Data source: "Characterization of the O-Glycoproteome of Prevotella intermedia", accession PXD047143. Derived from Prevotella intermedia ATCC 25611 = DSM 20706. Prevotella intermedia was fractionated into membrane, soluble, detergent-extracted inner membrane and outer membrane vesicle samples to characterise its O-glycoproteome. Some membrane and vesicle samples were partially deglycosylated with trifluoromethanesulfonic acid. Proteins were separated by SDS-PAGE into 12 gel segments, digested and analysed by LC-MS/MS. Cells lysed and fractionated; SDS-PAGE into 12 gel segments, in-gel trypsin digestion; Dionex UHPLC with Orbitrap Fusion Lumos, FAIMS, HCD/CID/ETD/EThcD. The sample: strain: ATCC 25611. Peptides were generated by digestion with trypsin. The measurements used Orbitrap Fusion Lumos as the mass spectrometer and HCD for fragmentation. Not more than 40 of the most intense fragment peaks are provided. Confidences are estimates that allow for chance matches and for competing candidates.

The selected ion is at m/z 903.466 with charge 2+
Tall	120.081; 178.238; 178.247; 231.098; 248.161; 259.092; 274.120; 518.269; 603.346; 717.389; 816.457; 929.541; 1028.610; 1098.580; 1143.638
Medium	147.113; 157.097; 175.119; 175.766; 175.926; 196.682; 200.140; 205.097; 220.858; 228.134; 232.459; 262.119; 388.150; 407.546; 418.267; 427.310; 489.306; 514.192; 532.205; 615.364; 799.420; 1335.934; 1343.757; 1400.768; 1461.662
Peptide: EEFGSIDVLVNNAGITK (near certain)
Mods: none; Molecular formula: C79H128N20O28; Explained intensity: 60%; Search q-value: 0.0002; Protein: 3-oxoacyl-[acyl-carrier-protein] reductase (fabG, A0A2M8M3H7); Position in protein: 80-96; Neutral mass: 1804.917 Da; Stretches of unproven order: S5-I6, G14-I15
What each peak is: 120.081 (immonium F), 147.113 (y(1)), 205.097 (int FG), 231.098 (a(2)), 248.161 (y(2)), 259.092 (b(2)), 388.150 (b(3)-H2O), 418.267 (y(4)), 489.306 (y(5)), 532.205 (b(5)-H2O), 603.346 (y(6)), 717.389 (y(7)), 816.457 (y(8)), 929.541 (y(9)), 1028.610 (y(10)), 1143.638 (y(11)), 1343.757 (y(13)), 1400.768 (y(14))